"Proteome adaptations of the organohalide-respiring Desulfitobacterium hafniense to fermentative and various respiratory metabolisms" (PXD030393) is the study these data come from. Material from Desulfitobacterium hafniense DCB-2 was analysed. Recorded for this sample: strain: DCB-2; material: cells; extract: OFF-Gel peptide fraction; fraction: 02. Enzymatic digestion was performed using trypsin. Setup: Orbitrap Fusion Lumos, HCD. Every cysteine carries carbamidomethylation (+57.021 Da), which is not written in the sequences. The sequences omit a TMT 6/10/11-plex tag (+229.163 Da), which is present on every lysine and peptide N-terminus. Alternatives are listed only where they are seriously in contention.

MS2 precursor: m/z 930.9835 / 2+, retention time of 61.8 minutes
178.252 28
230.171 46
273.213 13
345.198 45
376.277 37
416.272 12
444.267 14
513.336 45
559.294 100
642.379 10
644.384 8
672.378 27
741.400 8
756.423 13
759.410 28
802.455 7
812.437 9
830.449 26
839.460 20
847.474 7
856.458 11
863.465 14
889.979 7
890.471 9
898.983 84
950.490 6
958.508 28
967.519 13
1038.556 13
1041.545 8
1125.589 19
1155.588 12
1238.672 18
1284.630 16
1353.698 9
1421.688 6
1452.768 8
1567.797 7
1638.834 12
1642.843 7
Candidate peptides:
1. DVDLSAQM[+15.9949]NEHK - 99%
Calculated monoisotopic mass: 1859.9453 Da; Share of listed intensity explained: 85%; Bonds covered: 11 of 11; Observed mass: 1859.952 Da; Stretches of unproven order: none
What each peak is:
m/z 230.171: whole tag
m/z 345.198: b1
m/z 376.277: y1
m/z 416.272: a2
m/z 444.267: b2
m/z 513.336: y2
m/z 559.294: b3
m/z 642.379: y3
m/z 644.384: a4
m/z 672.378: b4
m/z 741.400: b5-H2O
m/z 756.423: y4
m/z 759.410: b5
m/z 802.455: a6
m/z 812.437: b6-H2O
m/z 830.449: b6
m/z 839.460: y5-CH4SO
m/z 898.983: prec-CH4SO^2
m/z 958.508: b7
m/z 967.519: y6-CH4SO
m/z 1038.556: y7-CH4SO
m/z 1041.545: b8-CH4SO
m/z 1125.589: y8-CH4SO
m/z 1155.588: b9-CH4SO
m/z 1238.672: y9-CH4SO
m/z 1284.630: b10-CH4SO
m/z 1353.698: y10-CH4SO
m/z 1421.688: b11-CH4SO
m/z 1452.768: y11-CH4SO